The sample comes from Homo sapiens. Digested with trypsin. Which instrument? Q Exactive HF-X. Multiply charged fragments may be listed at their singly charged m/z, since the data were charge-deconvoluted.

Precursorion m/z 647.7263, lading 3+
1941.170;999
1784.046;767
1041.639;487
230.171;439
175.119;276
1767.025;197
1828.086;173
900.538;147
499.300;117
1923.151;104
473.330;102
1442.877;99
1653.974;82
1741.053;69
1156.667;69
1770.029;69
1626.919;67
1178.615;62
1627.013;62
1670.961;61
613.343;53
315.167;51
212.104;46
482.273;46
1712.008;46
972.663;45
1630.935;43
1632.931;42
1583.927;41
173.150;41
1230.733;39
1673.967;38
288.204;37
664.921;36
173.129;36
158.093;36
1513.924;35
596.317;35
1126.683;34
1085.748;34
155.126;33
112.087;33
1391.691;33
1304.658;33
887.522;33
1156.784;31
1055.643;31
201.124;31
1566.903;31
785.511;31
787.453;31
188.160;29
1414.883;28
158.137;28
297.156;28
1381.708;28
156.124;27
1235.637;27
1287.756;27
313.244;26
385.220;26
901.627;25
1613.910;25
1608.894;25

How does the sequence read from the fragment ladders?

The precursor ion (m/z 647.7263, charge 3+) has a neutral mass of 1940.157 Da.

Here is the y series, read from the C-terminus and starting from water plus a proton (19.018):
y1 175.119: +156.101 = R
y2 288.204: +113.085 = L/I
y4 499.300: +211.096 = a gap, perhaps N + P
y5 613.343: +114.043 = N
y7 1041.639: +428.296 = a gap, perhaps A + K(+229.16)
y8 1156.667: +115.028 = D
y9 1513.924: +357.257 = K(+229.16)
y10 1627.013: +113.089 = L/I
y11 1741.053: +114.040 = N
y12 1828.086: +87.033 = S
How far from the last y ion to MH+? 113.08 = L/I

b ions in order from the N-terminus, measured from a proton (1.007):
b2 201.124: +200.117 = a gap, perhaps L/I + S, or T + V
b3 315.167: +114.043 = N
b5 785.511: +470.344 = a gap, perhaps K(+229.16) + L/I
b6 900.538: +115.027 = D
b 1442.877: +542.339 = an unread stretch
b 1653.974: +211.097 = a gap, perhaps N + P
From the final b ion to the full peptide (MH+, water subtracted): 269.18 = a gap, perhaps L/I + R

That gives LSNLK(tmt)D<428.296>N<211.097>LR; these steps do not settle the rest. Read L as L or I.

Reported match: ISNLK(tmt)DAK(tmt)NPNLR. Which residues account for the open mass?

The gap of 428.296 is AK(tmt), calculated 428.295.
The gap of 211.097 is PN, calculated 211.096.
Peptide mass: 1940.157 Da (calculated).

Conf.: firm
Peaks accounted for:
* 1941.17 = parent
* 1041.64 = y7
* 230.17 = intact tag
* 175.12 = y1
* 1828.09 = y12
* 900.54 = b6
* 499.30 = y4
* 1442.88 = b9
* 1653.97 = b11
* 1741.05 = y11
* 1156.67 = y8
* 1627.01 = y10
* 613.34 = y5
* 315.17 = b3
* 482.27 = y4-NH3
* 288.20 = y2
* 664.92 = b8++
* 173.13 = a2
* 158.09 = y1-NH3
* 1513.92 = y9
* 596.32 = y5-NH3
* 112.09 = Imm-R-NH3
* 201.12 = b2
* 785.51 = b5
* 1414.88 = a9
* 297.16 = b3-H2O
* 385.22 = y3-NH3